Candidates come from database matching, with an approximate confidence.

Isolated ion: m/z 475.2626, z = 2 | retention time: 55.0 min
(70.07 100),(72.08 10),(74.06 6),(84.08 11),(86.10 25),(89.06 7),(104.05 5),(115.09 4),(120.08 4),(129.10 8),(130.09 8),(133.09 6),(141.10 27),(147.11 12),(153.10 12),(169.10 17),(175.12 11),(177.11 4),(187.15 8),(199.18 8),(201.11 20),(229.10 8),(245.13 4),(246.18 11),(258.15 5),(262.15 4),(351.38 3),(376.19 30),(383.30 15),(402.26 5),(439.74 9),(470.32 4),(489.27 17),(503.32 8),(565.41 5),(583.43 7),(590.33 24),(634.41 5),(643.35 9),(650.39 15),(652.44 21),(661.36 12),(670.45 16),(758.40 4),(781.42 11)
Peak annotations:
147.11	y1 +K
246.18	y2 +V
402.26	y4 +GV
503.32	y5 +T
650.39	y6 +F
781.42	y7 +M
439.74	y8²⁺ +P
169.10	b2 +AP
129.10	y1-H2O
130.09	y1-NH3
141.10	a2
258.15	internal TGV
70.07	P immonium
72.08	V immonium
74.06	T immonium
84.08	K-NH3 immonium
104.05	M immonium
120.08	F immonium
Proposed sequence: APMFTGVVK
Reliability: confident
Not ruled out: nothing close
Monoisotopic mass: 948.5103 Da
Bonds covered: 7 of 8
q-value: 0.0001
Source protein: tRNA uridine 5-carboxymethylaminomethyl modification enzyme MnmG (mnmG, Q97T36)
Location: 265-273
Measured neutral mass: 948.511 Da

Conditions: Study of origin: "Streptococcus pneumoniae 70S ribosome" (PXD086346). The sample comes from Streptococcus pneumoniae TIGR4. Sample details: strain: TIGR4; material: purified 70S ribosome; extract: in-gel trypsin digest, three gel slices. Proteolysis: trypsin. The instrument in this experiment was Q Exactive HF.